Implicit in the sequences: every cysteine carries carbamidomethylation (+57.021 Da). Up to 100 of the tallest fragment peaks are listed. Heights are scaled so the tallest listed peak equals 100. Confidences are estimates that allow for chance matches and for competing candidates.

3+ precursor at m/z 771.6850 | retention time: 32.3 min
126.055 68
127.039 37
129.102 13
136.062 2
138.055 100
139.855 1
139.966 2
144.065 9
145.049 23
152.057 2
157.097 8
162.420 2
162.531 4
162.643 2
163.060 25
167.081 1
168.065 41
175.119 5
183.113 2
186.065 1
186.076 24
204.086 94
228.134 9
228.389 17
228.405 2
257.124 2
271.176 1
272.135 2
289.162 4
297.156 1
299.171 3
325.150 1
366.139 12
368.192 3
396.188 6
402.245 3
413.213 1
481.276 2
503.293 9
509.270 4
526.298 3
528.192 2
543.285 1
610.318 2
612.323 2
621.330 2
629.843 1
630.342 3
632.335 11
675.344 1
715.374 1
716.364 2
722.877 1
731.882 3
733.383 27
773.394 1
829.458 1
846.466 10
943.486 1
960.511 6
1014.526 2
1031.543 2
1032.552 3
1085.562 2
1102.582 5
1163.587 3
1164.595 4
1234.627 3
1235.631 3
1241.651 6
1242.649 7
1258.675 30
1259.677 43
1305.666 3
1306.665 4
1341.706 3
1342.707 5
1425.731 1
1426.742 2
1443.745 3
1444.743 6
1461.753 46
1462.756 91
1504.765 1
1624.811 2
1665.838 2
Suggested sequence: GVAAN[+1054.3700]LTETLNR
Confidence: 90%
Mods: an N-glycan of composition HexNAc2Hex4 on N5 | Calculated mass: 2312.0378 Da | Precursor error: -2.0 ppm | Matched intensity: 60% | Backbone bonds with an ion: 10 of 11 | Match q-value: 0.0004 | Stretches of unproven order: G1-V2
Fragment assignments:
a2	129.10
oxonium HexNAc fragment	138.06
oxonium HexNAc fragment	144.07
b2	157.10
oxonium HexNAc-2H2O	168.07
y1	175.12
oxonium HexNAc-H2O	186.08
oxonium HexNAc	204.09
b3	228.13
int. AAN	257.12
a4	271.18
y2-17	272.14
y2	289.16
b4	299.17
oxonium HexHexNAc	366.14
b5-17	396.19
y3	402.25
b5	413.21
y4	503.29
b6-17	509.27
b6	526.30
oxonium Hex2HexNAc	528.19
y10-17^2	543.29
b7-17	610.32
Y0^2	629.84
y5	632.34
y6-18	715.37
y6	733.38
y7	846.47
y8-17	943.49
y8	960.51
y9-17	1014.53
y9	1031.54
y9 M+1	1032.55
y10-17	1085.56
y10	1102.58
Y0	1258.68
Y0 M+1	1259.68
Y1	1461.75

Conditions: The study's record names Spodoptera frugiperda and Trichoplusia ni. Recorded for this sample: strain: Sf9; material: whole cell lysate; medium: IPL-41 medium without additives; time: 4 days; extract: tryptic glycopeptides, IP-HILIC enriched; fraction: IP-HILIC fraction 37. Peptides were produced with trypsin as the protease. Spectrometer: Orbitrap Exploris 480.